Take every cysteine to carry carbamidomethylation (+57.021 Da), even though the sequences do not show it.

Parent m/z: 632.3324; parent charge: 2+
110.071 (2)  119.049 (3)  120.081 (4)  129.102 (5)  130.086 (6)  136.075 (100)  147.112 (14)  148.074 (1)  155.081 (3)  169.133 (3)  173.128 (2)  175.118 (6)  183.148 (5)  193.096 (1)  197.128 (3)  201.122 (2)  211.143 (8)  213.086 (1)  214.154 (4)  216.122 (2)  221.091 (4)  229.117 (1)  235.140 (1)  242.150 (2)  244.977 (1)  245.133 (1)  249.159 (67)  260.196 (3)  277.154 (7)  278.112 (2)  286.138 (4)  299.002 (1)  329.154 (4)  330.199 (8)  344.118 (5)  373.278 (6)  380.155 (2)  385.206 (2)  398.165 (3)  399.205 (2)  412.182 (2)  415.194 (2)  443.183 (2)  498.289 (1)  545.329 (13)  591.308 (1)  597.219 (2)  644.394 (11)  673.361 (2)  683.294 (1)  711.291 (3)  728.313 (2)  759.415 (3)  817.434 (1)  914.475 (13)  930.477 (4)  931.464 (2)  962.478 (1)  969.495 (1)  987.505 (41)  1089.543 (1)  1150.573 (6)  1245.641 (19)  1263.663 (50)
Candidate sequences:
1. LYGGNDVGDLIK - 0.99
PTMs: none | Molecular formula: C56H90N14O19 | Precursor mass error: -0.3 ppm | Protein: Vacuolar protein sorting-associated protein 1 (DASC09_013730, A0AAV5QIS5) | Precursor neutral mass: 1262.650 Da | Residues whose order the peaks leave open: G4-N5, G8-D9
Annotation: immonium Y = 136.075; a2 = 249.159; y10 = 987.505; y1 = 147.112; y5 = 545.329; y6 = 644.394; b2 = 277.154; y1-NH3 = 130.086; y11 = 1150.573; y3 = 373.278; y1-H2O = 129.102; internal-GGND = 344.118; internal-YG = 221.091; internal-GDL = 286.138; y9 = 930.477; y7 = 759.415; y2 = 260.196; internal-YGG = 278.112; internal-DL-CO = 201.122; internal-VGDL = 385.206; internal-YG-CO = 193.096; internal-DL = 229.117; y10-H2O = 969.495

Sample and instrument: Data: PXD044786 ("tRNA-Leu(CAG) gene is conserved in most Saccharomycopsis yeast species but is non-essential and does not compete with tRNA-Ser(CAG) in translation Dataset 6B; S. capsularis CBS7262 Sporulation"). Sample from Saccharomycopsis capsularis. The study asks whether the tRNA-Leu(CAG) gene retained in Saccharomycopsis yeasts is used in translation, which would give Leu at CUG codons instead of the usual Ser. This dataset holds proteomes of sporulating Saccharomycopsis capsularis strain CBS7262 cells, analysed as fractionated peptides or whole cell lysate, to check the amino acid decoded at CUG sites. Digestion of the proteins employed trypsin. The instrument used was Q Exactive. Peaks come from MaxQuant's processed lists, in which most multiply charged fragments are given as 1+.